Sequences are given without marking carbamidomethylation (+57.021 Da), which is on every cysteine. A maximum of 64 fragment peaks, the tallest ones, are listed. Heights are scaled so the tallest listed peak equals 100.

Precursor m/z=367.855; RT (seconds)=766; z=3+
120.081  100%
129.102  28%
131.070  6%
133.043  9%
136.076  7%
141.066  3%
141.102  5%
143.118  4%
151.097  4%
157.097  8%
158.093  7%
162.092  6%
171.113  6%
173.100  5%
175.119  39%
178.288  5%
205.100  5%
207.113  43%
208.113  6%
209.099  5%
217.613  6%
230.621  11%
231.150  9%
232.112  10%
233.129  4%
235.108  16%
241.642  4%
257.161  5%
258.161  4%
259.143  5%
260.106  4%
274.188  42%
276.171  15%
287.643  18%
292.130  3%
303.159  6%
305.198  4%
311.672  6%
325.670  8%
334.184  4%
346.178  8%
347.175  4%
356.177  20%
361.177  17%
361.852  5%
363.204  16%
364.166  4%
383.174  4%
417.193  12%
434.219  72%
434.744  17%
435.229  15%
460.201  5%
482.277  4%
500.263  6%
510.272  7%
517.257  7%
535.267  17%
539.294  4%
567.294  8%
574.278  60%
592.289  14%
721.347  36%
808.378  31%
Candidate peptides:
  KFSFGTCVR: 0.99
Molecular formula: C49H76N14O13S | Monoisotopic mass: 1100.5437 Da | Matched intensity: 75% | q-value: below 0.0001 | Organism: Mus musculus | Order not fixed by the main ion series: K1-F2
Peak identities:
120.081 → imm(F)
434.219 → y3
574.278 → y5-18
207.113 → int. FS-28
274.188 → y2
175.119 → y1
721.347 → y6-18
808.378 → y7-18
287.643 → y5-18(2+)
361.177 → y6-18(2+)
535.267 → y4
363.204 → b3
235.108 → int. FS
276.171 → b2
592.289 → y5
417.193 → y3-17
232.112 → int. CV-28
133.043 → imm(C(cam))
325.670 → b6-18(2+)
567.294 → b5
346.178 → b3-17
510.272 → b4
517.257 → y4-18
158.093 → y1-17
217.613 → y3(2+)
209.099 → y3-17(2+)
361.852 → precursor-18(3+)
257.161 → y2-17
259.143 → b2-17
173.100 → b3-18(2+)
258.161 → b2-18
482.277 → a4
260.106 → int. CV
292.130 → int. SFG

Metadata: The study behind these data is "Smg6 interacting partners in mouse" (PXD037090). Derived from Mus musculus. Proteolytic enzyme: trypsin. The instrument was LTQ Orbitrap Elite, and the fragmentation method was HCD.